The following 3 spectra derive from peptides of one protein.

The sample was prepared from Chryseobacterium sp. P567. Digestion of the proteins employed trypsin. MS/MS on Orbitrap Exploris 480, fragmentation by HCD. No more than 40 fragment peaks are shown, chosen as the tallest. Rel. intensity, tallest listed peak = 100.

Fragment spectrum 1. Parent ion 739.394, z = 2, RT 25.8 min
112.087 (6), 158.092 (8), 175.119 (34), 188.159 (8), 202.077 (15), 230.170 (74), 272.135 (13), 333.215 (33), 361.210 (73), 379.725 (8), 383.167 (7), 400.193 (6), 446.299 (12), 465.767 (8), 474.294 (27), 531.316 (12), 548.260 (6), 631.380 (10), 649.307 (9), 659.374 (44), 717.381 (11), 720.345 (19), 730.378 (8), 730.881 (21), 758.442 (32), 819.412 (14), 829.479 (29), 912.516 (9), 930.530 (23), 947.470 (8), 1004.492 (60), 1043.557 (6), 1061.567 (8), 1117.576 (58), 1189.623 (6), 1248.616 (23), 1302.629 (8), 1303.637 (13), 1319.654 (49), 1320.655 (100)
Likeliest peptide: [TMT6plex]-MIGQVATMQNR
Confidence: firm, 99%
Peak labels:
- 175.119: y1
- 548.260: y4
- 649.307: y5
- 720.345: y6
- 819.412: y7
- 947.470: y8
- 1004.492: y9
- 1117.576: y10
- 361.210: b1
- 474.294: b2
- 531.316: b3
- 659.374: b4
- 758.442: b5
- 829.479: b6
- 930.530: b7
- 1061.567: b8
- 1189.623: b9
- 158.092: y1-NH3
- 272.135: y2-NH3
- 400.193: y3-NH3
- 912.516: b7-H2O
- 1043.557: b8-H2O
- 333.215: a1
- 446.299: a2
- 631.380: a4
- 730.881: parent-NH3^2
- 112.087: imm R-NH3
- 230.170: intact tag

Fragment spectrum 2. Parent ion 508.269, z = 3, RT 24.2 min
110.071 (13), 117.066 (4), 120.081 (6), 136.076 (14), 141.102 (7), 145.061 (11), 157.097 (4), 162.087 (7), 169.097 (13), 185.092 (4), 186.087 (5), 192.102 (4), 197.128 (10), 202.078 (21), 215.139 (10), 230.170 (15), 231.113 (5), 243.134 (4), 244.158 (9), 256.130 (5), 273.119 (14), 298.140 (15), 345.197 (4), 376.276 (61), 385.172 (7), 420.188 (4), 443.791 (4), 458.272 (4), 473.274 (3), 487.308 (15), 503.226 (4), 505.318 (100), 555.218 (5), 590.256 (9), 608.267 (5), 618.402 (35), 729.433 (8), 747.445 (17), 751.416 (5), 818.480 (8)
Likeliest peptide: SGQFTSPAEIEK[TMT6plex]
Confidence: firm, 99%
Peak labels:
- 376.276: y1
- 505.318: y2
- 618.402: y3
- 747.445: y4
- 818.480: y5
- 458.272: y6^2
- 145.061: b2
- 273.119: b3
- 420.188: b4
- 608.267: b6
- 487.308: y2-H2O
- 244.158: y2-H2O^2
- 729.433: y4-H2O
- 503.226: b5-H2O
- 590.256: b6-H2O
- 117.066: a2
- 141.102: int PA-CO
- 157.097: int SP-CO
- 169.097: int PA
- 185.092: int SP
- 186.087: int GQ
- 215.139: int EI-CO
- 243.134: int EI
- 256.130: int SPA
- 298.140: int PAE
- 385.172: int SPAE
- 120.081: imm F
- 230.170: intact tag

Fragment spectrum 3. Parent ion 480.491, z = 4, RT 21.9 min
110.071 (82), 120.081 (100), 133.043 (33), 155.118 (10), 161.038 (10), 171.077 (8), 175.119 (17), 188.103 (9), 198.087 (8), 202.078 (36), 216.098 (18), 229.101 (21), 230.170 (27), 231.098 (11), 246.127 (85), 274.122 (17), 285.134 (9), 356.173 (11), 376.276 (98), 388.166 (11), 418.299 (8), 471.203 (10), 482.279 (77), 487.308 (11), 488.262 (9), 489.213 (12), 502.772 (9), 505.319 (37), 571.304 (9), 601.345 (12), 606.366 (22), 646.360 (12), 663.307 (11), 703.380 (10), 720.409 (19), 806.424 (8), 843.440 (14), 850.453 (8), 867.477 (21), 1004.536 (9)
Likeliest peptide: C[Carbamidomethyl]LNTAFAHHFNTEK[TMT6plex]
Confidence: firm, 99%
Peak labels:
- 376.276: y1
- 505.319: y2
- 606.366: y3
- 720.409: y4
- 867.477: y5
- 1004.536: y6
- 502.772: y6^2
- 571.304: y7^2
- 274.122: b2
- 388.166: b3
- 489.213: b4
- 487.308: y2-H2O
- 703.380: y4-NH3
- 850.453: y5-NH3
- 471.203: b4-H2O
- 133.043: a1
- 246.127: a2
- 188.103: int NT-CO
- 198.087: int NT-H2O
- 216.098: int NT
- 231.098: int TE
- 285.134: int HF
- 356.173: int FAH
- 110.071: imm H
- 120.081: imm F
- 230.170: intact tag

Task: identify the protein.
SDR family NAD(P)-dependent oxidoreductase (EU348_06880, A0A411DKQ0, Chryseobacterium indologenes).